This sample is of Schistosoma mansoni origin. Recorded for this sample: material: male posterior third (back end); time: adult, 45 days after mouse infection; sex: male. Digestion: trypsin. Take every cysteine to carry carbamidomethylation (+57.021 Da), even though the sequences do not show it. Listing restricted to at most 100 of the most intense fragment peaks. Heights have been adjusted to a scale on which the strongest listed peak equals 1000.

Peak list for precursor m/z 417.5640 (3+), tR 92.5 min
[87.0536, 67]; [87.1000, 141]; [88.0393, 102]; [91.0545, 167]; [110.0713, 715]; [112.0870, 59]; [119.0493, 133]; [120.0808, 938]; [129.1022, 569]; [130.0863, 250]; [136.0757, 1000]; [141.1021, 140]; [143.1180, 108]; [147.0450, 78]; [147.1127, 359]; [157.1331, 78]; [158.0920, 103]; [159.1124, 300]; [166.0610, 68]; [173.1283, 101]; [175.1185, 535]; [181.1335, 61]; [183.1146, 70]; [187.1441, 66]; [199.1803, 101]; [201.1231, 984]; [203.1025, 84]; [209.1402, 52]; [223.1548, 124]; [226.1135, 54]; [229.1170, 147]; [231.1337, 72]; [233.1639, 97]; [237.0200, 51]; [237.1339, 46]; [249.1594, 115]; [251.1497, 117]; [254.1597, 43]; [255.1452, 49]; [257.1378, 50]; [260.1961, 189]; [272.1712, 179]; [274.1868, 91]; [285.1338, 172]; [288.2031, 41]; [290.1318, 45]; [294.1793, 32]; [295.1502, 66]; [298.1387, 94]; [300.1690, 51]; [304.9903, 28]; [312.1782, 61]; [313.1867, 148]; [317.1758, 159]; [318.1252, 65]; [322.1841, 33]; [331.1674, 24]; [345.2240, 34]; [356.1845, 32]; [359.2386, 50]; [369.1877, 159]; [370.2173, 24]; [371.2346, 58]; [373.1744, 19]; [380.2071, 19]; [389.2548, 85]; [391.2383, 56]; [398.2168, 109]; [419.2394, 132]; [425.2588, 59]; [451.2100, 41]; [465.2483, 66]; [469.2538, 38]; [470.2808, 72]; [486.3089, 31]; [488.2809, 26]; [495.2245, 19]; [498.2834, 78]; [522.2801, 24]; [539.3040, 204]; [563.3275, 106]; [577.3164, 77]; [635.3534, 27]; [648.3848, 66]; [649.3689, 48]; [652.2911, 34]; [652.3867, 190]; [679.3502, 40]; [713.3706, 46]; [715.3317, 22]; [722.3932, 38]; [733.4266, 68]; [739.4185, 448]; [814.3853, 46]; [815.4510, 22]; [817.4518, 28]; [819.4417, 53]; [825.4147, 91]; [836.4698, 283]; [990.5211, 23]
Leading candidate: DLSVPSINLHR, highly likely, 90%
PTMs: none | Mass error: -6.2 ppm | Bond coverage: 8 of 10 | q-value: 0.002 | Species: Schistosoma mansoni | Neutral mass: 1249.670 Da
Peaks accounted for: y1 175.1185 | y2 312.1782 | y3 425.2588 | y4 539.3040 | y5 652.3867 | y6 739.4185 | y6 2+ 370.2173 | y7 836.4698 | b2 229.1170 | y1-NH3 158.0920 | y2-NH3 295.1502 | y4-NH3 522.2801 | y5-NH3 635.3534 | y6-NH3 722.3932 | y7-NH3 819.4417 | b3-H2O 298.1387 | a1 88.0393 | a2 201.1231 | immonium N 87.0536 | immonium H 110.0713 | immonium R-NH3 112.0870